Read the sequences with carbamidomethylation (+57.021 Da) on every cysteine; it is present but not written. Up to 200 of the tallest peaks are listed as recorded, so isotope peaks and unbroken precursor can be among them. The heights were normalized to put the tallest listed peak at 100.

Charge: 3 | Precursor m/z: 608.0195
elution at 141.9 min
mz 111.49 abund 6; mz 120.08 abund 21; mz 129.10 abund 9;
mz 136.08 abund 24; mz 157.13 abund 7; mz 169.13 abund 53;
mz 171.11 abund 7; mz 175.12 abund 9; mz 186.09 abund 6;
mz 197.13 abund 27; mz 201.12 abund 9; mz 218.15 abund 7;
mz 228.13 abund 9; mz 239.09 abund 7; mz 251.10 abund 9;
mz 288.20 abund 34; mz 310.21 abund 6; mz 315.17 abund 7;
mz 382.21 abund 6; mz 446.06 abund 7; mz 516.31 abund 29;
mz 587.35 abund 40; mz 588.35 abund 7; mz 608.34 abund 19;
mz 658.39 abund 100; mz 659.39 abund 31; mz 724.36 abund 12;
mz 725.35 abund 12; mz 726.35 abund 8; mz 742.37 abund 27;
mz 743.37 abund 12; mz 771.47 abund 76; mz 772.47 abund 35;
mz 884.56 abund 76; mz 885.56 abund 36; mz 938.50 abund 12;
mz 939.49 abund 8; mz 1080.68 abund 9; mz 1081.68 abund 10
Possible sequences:
1. INSLEGQPVILAAVELR (almost certain, 99%)
Elemental formula: C81H140N22O25
Calculated monoisotopic mass: 1821.0360 Da
Error: +0.4 ppm
Intensity explained: 85%
Bonds covered: 10 of 16
Observed mass: 1821.037 Da
Order taken from the database: I1-N2, L4-Q7, P8-V9, V14-E15
Fragment ions: y(6) (658.39) | y(8) (884.56) | y(7) (771.47) | internal-PV-28 (169.13) | y(5) (587.35) | y(8) isotope (885.56) | y(7) isotope (772.47) | y(2) (288.20) | y(6) isotope (659.39) | y(4) (516.31) | b(7) (742.37) | internal-PV (197.13) | b(7)-17 (725.35) | b(7)-18 (724.36) | b(7) isotope (743.37) | b(9) (938.50) | y(10) isotope (1081.68) | y(1) (175.12) | y(10) (1080.68) | b(2) (228.13) | internal-SL (201.12) | b(7)-17 isotope (726.35) | internal-AV (171.11) | y(5) isotope (588.35) | b(3) (315.17) | internal-GQ (186.09) | internal-PVI (310.21) | internal-GQPV (382.21)

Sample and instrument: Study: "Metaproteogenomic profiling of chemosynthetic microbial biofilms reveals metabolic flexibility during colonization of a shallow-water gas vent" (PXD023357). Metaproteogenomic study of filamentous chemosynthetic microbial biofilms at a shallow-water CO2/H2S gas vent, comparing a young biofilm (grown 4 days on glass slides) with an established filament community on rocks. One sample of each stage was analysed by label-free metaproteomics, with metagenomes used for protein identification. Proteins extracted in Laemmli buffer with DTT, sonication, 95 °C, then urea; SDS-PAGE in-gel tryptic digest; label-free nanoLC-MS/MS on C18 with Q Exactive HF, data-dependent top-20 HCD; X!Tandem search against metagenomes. The sample: organism: microbial mat metagenome (Epsilon- and Gammaproteobacteria); material: filamentous microbial biofilm; setting: shallow-water marine gas vent, about 3 m depth; extract: total protein, Laemmli buffer and urea, in-gel trypsin digest; method: label-free nanoLC-MS/MS, C18, Q Exactive HF, data-dependent acquisition. Protease for the digest: trypsin.